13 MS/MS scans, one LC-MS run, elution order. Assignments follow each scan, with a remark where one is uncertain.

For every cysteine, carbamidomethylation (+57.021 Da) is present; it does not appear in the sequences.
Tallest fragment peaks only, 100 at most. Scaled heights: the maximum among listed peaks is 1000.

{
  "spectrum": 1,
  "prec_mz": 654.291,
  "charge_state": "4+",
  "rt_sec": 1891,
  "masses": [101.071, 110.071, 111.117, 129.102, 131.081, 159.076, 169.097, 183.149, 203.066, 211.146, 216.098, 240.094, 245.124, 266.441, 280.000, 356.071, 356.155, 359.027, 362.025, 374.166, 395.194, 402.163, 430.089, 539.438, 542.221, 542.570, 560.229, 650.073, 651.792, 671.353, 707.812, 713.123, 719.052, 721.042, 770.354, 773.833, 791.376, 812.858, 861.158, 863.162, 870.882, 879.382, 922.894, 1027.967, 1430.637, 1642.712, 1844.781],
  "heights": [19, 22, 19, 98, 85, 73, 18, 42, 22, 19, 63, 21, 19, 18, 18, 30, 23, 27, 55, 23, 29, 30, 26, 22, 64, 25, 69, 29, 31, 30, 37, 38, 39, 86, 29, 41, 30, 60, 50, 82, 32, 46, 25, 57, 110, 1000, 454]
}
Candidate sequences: {"SASQADPLSDPDQMNEDKRHSQGT": "90%"}
Calculated mass: 2613.1361 Da; Matched intensity: 71%; Backbone bonds with an ion: 8 of 23; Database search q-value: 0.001
Identified fragments: 101.071 = Imm-Q, 110.071 = Imm-H, 131.081 = a2, 159.076 = b2, 183.149 = int. PL-CO, 203.066 = int. SD, 211.146 = int. PL, 216.098 = int. SQ, 356.155 = b4-H2O, 374.166 = b4, 402.163 = int. SQAD, 542.221 = b6-H2O, 560.229 = b6, 651.792 = y11^2+, 812.858 = y14-H2O^2+, 879.382 = y15^2+, 922.894 = y16^2+, 1027.967 = y18^2+, 1430.637 = y12, 1642.712 = y14, 1844.781 = y16

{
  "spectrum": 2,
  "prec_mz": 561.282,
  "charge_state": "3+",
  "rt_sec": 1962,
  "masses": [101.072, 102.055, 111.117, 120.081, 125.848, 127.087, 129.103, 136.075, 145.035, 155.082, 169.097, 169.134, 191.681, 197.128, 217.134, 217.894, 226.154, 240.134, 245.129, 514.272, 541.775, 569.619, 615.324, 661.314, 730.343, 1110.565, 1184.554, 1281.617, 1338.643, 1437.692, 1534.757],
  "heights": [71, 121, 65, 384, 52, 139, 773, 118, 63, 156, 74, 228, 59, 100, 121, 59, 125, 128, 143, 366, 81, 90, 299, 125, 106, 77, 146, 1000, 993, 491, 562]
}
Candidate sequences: {"FPVGPPKNDDTPNRQ": "99%"}
Calculated mass: 1680.8220 Da; Matched intensity: 76%; Backbone bonds with an ion: 8 of 14; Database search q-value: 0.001
Identified fragments: 101.072 = Imm-Q, 120.081 = Imm-F, 127.087 = int. GP-CO, 155.082 = int. GP, 169.134 = int. PV-CO, 197.128 = int. PV, 217.134 = a2, 226.154 = int. PK, 245.129 = b2, 514.272 = y4, 615.324 = y5, 661.314 = y12-NH3^2+, 730.343 = y6, 1184.554 = y10, 1281.617 = y11, 1338.643 = y12, 1437.692 = y13, 1534.757 = y14

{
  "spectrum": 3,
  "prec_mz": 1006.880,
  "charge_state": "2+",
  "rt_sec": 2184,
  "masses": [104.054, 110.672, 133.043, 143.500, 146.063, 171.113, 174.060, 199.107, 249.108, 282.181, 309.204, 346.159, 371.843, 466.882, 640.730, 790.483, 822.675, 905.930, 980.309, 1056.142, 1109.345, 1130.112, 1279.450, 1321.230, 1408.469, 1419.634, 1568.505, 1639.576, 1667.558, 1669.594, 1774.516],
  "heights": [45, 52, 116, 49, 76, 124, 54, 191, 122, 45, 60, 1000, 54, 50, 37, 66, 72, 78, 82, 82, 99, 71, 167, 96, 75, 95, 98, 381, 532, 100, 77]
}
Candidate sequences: {"RCGGCCNDEGLECVPTE": "90%"}
Calculated mass: 2011.7492 Da; Matched intensity: 70%; Backbone bonds with an ion: 8 of 16; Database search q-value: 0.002
Identified fragments: 133.043 = Imm-C(cam), 171.113 = int. GL, 199.107 = int. PT, 249.108 = y2, 346.159 = y3, 980.309 = b8, 1109.345 = b9, 1279.450 = b11, 1408.469 = b12, 1568.505 = b13, 1639.576 = y14, 1667.558 = b14

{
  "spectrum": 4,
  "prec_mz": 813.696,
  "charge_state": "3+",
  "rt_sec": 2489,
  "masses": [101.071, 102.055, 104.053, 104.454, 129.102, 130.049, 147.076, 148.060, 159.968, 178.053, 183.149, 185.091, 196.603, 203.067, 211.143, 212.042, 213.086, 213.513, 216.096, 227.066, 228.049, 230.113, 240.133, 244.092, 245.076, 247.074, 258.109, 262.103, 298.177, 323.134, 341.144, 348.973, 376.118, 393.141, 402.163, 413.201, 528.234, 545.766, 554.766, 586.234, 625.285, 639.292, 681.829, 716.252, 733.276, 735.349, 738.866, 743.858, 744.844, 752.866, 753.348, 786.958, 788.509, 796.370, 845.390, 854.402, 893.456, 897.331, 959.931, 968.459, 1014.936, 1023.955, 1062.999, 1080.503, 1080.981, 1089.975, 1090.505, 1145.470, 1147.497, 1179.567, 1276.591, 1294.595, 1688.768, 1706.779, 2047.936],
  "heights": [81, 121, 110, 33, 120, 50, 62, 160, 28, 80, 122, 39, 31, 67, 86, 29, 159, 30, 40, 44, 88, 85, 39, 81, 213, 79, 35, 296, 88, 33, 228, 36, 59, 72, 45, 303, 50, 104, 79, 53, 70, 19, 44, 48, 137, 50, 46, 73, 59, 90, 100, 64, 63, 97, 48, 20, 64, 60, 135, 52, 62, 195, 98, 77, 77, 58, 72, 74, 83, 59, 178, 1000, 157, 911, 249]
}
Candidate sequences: {"EKSRSFSASQADPLSDPDQMNE": "90%"}
Calculated mass: 2438.0656 Da; Matched intensity: 72%; Backbone bonds with an ion: 11 of 21; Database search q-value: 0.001
Identified fragments: 101.071 = Imm-Q, 102.055 = a1, 104.053 = Imm-M, 130.049 = y1-H2O, 148.060 = y1, 183.149 = int. PL-CO, 185.091 = int. DP-CO, 203.067 = int. SD, 211.143 = int. PL, 213.086 = int. DP, 216.096 = int. SQ, 240.133 = b2-H2O, 244.092 = y2-H2O, 245.076 = y2-NH3, 262.103 = y2, 341.144 = int. PDQ, 376.118 = y3-NH3, 393.141 = y3, 413.201 = int. DPLS, 545.766 = b10-H2O^2+, 554.766 = b10^2+, 639.292 = b12-NH3^2+, 716.252 = y6-NH3, 733.276 = y6, 743.858 = b14-H2O^2+, 752.866 = b14^2+, 796.370 = b15^2+, 845.390 = b16-NH3^2+, 893.456 = b8, 959.931 = b18^2+, 1023.955 = b19^2+, 1080.981 = b20-NH3^2+, 1090.505 = b10-H2O, 1145.470 = y10, 1179.567 = b11, 1276.591 = b12-H2O, 1294.595 = b12, 1688.768 = b16-H2O, 1706.779 = b16

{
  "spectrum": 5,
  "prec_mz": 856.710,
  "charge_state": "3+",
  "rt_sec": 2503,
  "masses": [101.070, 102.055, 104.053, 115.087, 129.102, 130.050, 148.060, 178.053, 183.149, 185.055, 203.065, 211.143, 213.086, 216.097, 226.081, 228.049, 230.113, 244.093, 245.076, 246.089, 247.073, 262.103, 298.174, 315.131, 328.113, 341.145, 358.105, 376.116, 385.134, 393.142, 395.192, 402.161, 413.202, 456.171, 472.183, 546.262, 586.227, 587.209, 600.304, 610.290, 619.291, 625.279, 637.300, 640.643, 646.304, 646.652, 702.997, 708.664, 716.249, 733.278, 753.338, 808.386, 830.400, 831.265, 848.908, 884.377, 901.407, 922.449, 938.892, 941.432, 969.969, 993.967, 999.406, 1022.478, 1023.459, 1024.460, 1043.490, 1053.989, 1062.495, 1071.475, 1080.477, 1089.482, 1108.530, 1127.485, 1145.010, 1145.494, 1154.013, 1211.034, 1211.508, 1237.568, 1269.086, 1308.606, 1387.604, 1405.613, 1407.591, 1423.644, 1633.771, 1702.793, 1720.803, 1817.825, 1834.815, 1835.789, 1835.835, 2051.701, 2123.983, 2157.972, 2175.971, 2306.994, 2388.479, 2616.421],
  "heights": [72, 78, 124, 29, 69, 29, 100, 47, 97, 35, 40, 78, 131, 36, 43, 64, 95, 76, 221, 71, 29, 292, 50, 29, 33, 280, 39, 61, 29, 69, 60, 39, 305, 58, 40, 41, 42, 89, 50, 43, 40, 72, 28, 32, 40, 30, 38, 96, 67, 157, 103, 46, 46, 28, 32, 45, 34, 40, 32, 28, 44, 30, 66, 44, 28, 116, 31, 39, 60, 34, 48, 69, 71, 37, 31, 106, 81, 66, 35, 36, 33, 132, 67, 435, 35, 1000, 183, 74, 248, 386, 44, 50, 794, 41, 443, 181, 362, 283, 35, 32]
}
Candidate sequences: {"EEKSRSFSASQADPLSDPDQMNE": "99%"}
Calculated mass: 2567.1082 Da; Matched intensity: 73%; Backbone bonds with an ion: 11 of 22; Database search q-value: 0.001
Identified fragments: 101.070 = Imm-Q, 102.055 = a1, 104.053 = Imm-M, 130.050 = y1-H2O, 148.060 = y1, 183.149 = int. PL-CO, 185.055 = int. SD-H2O, 203.065 = int. SD, 211.143 = int. PL, 213.086 = int. DP, 216.097 = int. SQ, 244.093 = y2-H2O, 245.076 = y2-NH3, 246.089 = int. MN, 262.103 = y2, 298.174 = int. PLS, 315.131 = int. QAD, 328.113 = int. DPD, 341.145 = int. PDQ, 376.116 = y3-NH3, 393.142 = y3, 402.161 = int. SQAD, 413.202 = int. DPLS, 456.171 = int. DPDQ, 472.183 = int. PDQM, 546.262 = b10-H2O^2+, 586.227 = int. PDQMN, 610.290 = b11-H2O^2+, 619.291 = b11^2+, 625.279 = int. PLSDPD, 646.304 = b12-NH3^2+, 716.249 = y6-NH3, 733.278 = y6, 808.386 = b15-H2O^2+, 1022.478 = b9, 1024.460 = b19^2+, 1145.010 = b21-H2O^2+, 1154.013 = b21^2+, 1211.034 = b22^2+, 1211.508 = y22-NH3^2+, 1237.568 = b11, 1308.606 = b12, 1405.613 = b13-H2O, 1423.644 = b13, 1633.771 = b15, 1702.793 = b16-H2O, 1720.803 = b16, 1817.825 = b17-H2O, 1835.835 = b17, 2157.972 = b20-H2O, 2175.971 = b20, 2306.994 = b21

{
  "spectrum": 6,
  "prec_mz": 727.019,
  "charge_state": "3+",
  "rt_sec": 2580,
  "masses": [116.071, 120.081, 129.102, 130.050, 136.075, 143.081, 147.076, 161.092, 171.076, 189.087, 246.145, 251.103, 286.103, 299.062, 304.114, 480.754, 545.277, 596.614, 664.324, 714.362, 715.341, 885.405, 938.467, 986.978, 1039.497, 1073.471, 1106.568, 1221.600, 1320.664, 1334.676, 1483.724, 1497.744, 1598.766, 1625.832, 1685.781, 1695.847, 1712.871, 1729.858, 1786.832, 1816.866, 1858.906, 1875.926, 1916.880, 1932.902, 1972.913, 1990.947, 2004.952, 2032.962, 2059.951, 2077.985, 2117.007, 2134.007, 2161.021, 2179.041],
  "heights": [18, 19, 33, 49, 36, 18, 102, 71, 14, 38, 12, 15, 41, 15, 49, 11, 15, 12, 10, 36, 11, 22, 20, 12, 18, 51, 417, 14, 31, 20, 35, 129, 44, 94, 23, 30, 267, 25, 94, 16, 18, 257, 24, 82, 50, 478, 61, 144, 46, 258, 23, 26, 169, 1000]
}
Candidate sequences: {"TSDYSKYLDSRRAQDFVQ": "99%"}
Calculated mass: 2178.0342 Da; Matched intensity: 84%; Backbone bonds with an ion: 12 of 17; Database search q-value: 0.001
Identified fragments: 120.081 = Imm-F, 130.050 = y1-NH3, 136.075 = Imm-Y, 147.076 = y1, 161.092 = a2, 171.076 = b2-H2O, 189.087 = b2, 246.145 = y2, 251.103 = int. YS, 286.103 = b3-H2O, 304.114 = b3, 545.277 = y9-NH3^2+, 664.324 = y16^3+, 885.405 = b15-NH3^2+, 938.467 = y15^2+, 986.978 = y16-H2O^2+, 1039.497 = y17^2+, 1073.471 = b9, 1106.568 = y9, 1221.600 = y10, 1334.676 = y11, 1497.744 = y12, 1625.832 = y13, 1695.847 = y14-NH3, 1712.871 = y14, 1786.832 = b15, 1858.906 = y15-NH3, 1875.926 = y15, 1916.880 = b16-NH3, 1990.947 = y16, 2032.962 = b17, 2059.951 = y17-H2O, 2077.985 = y17, 2179.041 = prec

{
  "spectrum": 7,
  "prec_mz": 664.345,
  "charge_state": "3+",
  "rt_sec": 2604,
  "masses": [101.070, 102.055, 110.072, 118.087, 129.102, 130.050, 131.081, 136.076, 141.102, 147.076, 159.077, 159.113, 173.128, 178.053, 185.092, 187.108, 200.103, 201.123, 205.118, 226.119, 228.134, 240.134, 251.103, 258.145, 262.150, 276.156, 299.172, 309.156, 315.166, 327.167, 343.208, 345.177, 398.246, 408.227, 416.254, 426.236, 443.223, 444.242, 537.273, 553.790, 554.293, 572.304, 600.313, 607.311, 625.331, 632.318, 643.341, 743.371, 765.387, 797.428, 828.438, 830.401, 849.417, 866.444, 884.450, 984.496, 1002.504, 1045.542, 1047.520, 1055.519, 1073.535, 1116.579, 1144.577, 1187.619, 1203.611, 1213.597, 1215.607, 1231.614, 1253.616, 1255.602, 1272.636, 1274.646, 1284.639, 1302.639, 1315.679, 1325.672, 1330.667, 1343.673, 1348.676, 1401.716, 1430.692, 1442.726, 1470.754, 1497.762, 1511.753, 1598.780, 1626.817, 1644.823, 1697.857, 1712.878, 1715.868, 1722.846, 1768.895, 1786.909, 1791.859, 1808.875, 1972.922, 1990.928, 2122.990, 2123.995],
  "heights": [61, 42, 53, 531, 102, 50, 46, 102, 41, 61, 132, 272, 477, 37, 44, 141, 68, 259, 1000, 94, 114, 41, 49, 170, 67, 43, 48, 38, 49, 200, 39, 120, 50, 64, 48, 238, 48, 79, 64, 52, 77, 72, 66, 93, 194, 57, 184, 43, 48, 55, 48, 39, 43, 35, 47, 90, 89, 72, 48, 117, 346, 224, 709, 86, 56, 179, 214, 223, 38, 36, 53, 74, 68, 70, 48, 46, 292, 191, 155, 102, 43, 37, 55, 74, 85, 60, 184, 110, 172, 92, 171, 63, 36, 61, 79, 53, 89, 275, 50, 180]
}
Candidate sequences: {"SLGSVQAPSYGARPVSSAASV": "98%"}
Calculated mass: 1990.0120 Da; Matched intensity: 51%; Backbone bonds with an ion: 12 of 20; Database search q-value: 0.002
Identified fragments: 101.070 = Imm-Q, 118.087 = y1, 131.081 = int. SA-CO, 136.076 = Imm-Y, 159.077 = int. SA, 173.128 = a2, 185.092 = int. PS, 187.108 = y2-H2O, 200.103 = int. QA, 201.123 = b2, 205.118 = y2, 228.134 = int. VQ, 240.134 = b3-H2O, 251.103 = int. SY, 258.145 = b3, 276.156 = y3, 299.172 = int. VQA, 315.166 = int. SVQ, 327.167 = b4-H2O, 345.177 = b4, 426.236 = b5-H2O, 444.242 = b5, 554.293 = b6-H2O, 572.304 = b6, 625.331 = b7-H2O, 632.318 = int. PSYGAR, 643.341 = b7, 765.387 = y16-H2O^2+, 1047.520 = b11, 1274.646 = b13, 1330.667 = y14-H2O, 1348.676 = y14, 1401.716 = y15-H2O, 1626.817 = b17-H2O, 1644.823 = b17, 1697.857 = b18-H2O, 1715.868 = b18, 1768.895 = b19-H2O, 1786.909 = b19

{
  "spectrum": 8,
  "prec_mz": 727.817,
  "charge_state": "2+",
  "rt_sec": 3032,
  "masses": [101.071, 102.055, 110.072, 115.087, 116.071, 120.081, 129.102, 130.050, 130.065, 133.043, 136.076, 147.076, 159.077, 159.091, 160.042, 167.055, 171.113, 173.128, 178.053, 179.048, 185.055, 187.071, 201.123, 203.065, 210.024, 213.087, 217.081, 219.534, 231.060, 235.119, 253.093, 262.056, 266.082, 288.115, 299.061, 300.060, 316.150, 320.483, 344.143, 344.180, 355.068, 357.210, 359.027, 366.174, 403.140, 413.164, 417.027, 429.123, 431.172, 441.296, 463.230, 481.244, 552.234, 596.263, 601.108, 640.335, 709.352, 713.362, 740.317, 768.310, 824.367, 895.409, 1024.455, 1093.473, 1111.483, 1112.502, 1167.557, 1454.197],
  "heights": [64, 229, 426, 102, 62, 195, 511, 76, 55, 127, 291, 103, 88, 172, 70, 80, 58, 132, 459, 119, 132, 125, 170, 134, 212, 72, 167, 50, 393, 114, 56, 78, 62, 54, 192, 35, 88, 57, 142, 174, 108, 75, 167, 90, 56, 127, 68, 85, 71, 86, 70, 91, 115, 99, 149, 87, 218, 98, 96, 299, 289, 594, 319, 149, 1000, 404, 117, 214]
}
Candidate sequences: {"DDISEADLDHPDL": "99%"}
Calculated mass: 1453.6209 Da; Matched intensity: 43%; Backbone bonds with an ion: 9 of 12; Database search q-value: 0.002
Identified fragments: 102.055 = Imm-E, 110.072 = Imm-H, 203.065 = a2, 231.060 = b2, 288.115 = int. SEA, 316.150 = a3, 344.143 = b3, 344.180 = y3, 366.174 = int. LDH, 403.140 = int. SEAD, 413.164 = b4-H2O, 431.172 = b4, 463.230 = y4-H2O, 481.244 = y4, 596.263 = y5, 709.352 = y6, 824.367 = y7, 895.409 = y8, 1024.455 = y9, 1093.473 = y10-H2O, 1111.483 = y10

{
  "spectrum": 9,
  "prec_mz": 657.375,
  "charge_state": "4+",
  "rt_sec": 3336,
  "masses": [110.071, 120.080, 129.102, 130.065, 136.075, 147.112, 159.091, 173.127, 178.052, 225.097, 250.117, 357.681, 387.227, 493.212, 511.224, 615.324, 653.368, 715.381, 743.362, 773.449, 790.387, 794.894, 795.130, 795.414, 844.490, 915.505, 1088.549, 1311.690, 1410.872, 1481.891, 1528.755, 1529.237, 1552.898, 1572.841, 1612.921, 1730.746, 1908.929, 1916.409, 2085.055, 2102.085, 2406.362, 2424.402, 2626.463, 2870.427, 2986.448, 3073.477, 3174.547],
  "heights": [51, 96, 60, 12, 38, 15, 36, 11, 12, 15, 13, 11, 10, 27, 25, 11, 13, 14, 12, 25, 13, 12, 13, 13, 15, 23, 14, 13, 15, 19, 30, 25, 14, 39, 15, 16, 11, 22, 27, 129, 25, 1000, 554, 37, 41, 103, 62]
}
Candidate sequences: {"SDPRLRQFLQKSLAAAAGKQELAK": "60%"}
Identified fragments: 120.080 = Imm-F, 129.102 = y1-H2O, 147.112 = y1, 387.227 = y7^2+, 773.449 = y7, 844.490 = y8, 2424.402 = y22, 2626.463 = prec

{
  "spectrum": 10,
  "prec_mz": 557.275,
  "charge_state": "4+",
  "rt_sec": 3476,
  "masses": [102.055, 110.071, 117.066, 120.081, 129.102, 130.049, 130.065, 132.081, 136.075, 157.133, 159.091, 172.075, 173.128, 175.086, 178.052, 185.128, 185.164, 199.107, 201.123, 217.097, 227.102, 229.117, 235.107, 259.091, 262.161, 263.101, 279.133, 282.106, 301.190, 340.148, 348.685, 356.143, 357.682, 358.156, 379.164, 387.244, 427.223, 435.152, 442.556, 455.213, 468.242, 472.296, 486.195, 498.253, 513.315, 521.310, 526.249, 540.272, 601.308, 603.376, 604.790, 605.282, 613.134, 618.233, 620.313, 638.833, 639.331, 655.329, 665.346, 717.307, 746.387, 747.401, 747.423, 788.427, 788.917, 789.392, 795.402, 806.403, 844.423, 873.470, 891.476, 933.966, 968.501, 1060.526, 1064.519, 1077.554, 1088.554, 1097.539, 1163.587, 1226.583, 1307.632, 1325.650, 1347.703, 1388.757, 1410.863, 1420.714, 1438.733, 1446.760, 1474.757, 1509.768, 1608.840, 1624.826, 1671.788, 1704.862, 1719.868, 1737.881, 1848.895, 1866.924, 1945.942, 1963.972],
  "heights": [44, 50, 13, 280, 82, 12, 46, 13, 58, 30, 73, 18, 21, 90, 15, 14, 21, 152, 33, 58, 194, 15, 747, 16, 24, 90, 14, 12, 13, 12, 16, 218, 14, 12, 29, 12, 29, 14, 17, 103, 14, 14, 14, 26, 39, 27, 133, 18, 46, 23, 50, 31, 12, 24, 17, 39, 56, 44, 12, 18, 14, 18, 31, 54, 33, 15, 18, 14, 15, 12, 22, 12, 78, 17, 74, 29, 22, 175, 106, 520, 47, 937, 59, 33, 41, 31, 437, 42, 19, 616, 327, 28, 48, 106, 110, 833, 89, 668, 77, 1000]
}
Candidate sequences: {"DFPEEVAIVEELGRRHADGS": "99%"}
Calculated mass: 2225.0713 Da; Matched intensity: 80%; Backbone bonds with an ion: 11 of 19; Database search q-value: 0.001
Identified fragments: 102.055 = Imm-E, 110.071 = Imm-H, 120.081 = Imm-F, 157.133 = int. AI-CO, 185.128 = int. AI, 199.107 = int. PE-CO, 201.123 = int. EV-CO, 227.102 = int. PE, 229.117 = int. EV, 235.107 = a2, 259.091 = int. EE, 263.101 = b2, 356.143 = int. PEE, 442.556 = y12^3+, 455.213 = int. PEEV, 486.195 = y5, 526.249 = int. PEEVA, 540.272 = y10-H2O^2+, 604.790 = y11-H2O^2+, 605.282 = y11-NH3^2+, 618.233 = b5, 639.331 = int. PEEVAI, 655.329 = y18^3+, 717.307 = b6, 746.387 = y14-H2O^2+, 933.966 = y17^2+, 968.501 = y9, 1097.539 = y10, 1226.583 = y11, 1307.632 = y12-H2O, 1325.650 = y12, 1420.714 = y13-H2O, 1438.733 = y13, 1509.768 = y14, 1608.840 = y15, 1719.868 = y16-H2O, 1737.881 = y16, 1866.924 = y17, 1963.972 = y18

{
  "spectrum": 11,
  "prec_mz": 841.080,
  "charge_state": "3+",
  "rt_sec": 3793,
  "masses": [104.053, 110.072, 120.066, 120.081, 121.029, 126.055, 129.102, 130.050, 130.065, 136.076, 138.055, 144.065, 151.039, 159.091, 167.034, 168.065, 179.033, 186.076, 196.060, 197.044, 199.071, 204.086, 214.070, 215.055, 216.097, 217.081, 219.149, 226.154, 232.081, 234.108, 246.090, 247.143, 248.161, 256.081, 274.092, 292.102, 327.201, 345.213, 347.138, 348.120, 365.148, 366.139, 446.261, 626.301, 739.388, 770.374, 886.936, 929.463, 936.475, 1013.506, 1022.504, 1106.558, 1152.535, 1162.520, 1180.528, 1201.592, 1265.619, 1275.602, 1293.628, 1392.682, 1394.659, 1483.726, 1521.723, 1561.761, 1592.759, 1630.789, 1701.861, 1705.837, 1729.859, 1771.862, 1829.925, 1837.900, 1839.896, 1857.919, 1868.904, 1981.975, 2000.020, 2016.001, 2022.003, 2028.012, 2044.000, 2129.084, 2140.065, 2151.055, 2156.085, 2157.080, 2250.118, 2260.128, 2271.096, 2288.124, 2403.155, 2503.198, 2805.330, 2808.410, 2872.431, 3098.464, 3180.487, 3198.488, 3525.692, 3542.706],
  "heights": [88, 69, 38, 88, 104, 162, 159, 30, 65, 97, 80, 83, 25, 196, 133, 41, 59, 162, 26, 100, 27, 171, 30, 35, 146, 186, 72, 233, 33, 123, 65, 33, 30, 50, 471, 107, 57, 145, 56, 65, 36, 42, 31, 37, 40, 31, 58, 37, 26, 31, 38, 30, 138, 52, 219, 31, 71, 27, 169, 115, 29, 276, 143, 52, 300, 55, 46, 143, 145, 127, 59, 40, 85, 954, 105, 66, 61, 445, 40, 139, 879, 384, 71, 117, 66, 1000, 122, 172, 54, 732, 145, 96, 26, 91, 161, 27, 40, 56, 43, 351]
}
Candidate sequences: {"YSKYLDSRRAQDFVQWLMNT": "99%"}
Calculated mass: 2520.2220 Da; Matched intensity: 51%; Backbone bonds with an ion: 10 of 19; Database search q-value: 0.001
Identified fragments: 104.053 = Imm-M, 120.066 = y1, 120.081 = Imm-F, 136.076 = Imm-Y, 159.091 = Imm-W, 216.097 = y2-H2O, 217.081 = y2-NH3, 219.149 = int. FV-CO, 234.108 = y2, 246.090 = int. MN, 247.143 = int. FV, 347.138 = y3-H2O, 348.120 = y3-NH3, 365.148 = y3, 770.374 = b6, 929.463 = b15^2+, 1013.506 = b8, 1022.504 = b16^2+, 1201.592 = b19^2+, 1483.726 = b12, 1630.789 = b13, 1701.861 = a14, 1729.859 = b14, 1829.925 = a15, 1839.896 = b15-H2O, 1857.919 = b15, 2016.001 = a16, 2044.000 = b16, 2129.084 = a17, 2140.065 = b17-NH3, 2157.080 = b17, 2260.128 = a18, 2288.124 = b18

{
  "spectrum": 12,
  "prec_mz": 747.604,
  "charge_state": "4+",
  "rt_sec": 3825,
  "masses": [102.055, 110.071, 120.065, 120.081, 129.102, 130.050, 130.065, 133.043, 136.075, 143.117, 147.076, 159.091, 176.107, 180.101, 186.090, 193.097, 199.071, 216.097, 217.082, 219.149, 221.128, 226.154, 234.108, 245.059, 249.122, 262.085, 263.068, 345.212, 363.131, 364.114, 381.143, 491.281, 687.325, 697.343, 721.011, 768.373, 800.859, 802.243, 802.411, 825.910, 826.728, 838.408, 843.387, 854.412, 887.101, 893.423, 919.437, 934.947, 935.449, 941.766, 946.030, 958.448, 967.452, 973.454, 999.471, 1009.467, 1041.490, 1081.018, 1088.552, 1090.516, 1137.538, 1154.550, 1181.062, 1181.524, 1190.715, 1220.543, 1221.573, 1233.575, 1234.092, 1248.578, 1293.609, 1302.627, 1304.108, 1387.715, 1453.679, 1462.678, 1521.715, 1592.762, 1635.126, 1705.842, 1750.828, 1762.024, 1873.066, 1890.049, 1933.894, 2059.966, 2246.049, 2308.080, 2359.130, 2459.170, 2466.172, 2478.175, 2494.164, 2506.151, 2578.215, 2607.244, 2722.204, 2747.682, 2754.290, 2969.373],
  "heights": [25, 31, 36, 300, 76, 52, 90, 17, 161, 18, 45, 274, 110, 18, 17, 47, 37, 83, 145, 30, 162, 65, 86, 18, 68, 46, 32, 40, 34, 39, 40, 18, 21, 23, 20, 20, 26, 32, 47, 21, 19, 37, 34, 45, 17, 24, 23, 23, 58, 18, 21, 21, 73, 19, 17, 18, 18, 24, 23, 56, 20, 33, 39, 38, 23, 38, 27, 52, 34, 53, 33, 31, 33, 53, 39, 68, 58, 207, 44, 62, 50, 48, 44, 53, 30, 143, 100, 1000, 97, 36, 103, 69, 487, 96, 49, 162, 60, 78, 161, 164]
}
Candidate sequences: {"FTSDYSKYLDSRRAQDFVQWLM[Oxidation]NT": "90%"}
Calculated mass: 2986.3920 Da; Matched intensity: 53%; Backbone bonds with an ion: 9 of 23; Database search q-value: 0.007
Identified fragments: 102.055 = y1-H2O, 120.065 = y1, 120.081 = Imm-F, 136.075 = Imm-Y, 159.091 = Imm-W, 216.097 = y2-H2O, 217.082 = y2-NH3, 221.128 = a2, 234.108 = y2, 249.122 = b2, 262.085 = int. M[Oxidation]N, 363.131 = y3-H2O, 364.114 = y3-NH3, 381.143 = y3, 958.448 = b16-H2O^2+, 967.452 = b16^2+, 1090.516 = b18^2+, 1154.550 = b19^2+, 1220.543 = b10, 1750.828 = y14-NH3, 1933.894 = b16, 2308.080 = b19, 2466.172 = a20, 2494.164 = b20, 2607.244 = b21, 2754.290 = b22

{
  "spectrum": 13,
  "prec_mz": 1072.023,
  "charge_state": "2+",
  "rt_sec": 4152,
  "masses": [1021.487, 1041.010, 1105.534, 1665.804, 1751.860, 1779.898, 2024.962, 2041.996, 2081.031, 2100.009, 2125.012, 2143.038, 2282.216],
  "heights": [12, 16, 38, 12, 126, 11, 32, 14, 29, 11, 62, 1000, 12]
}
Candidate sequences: {"YLDSRRAQDFVQWLMNT": "60%"}
Identified fragments: 1021.487 = y8-NH3, 1105.534 = b9, 1665.804 = b13, 1751.860 = y14, 2143.038 = prec

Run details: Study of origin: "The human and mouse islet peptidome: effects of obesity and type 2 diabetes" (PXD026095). The study's record names Homo sapiens and Mus musculus. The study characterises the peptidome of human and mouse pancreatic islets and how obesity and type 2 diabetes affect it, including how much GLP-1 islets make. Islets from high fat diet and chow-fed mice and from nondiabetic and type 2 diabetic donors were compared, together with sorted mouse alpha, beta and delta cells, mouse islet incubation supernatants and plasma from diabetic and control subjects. Proteolytic digestion was not part of the sample preparation. Instrument = Q Exactive.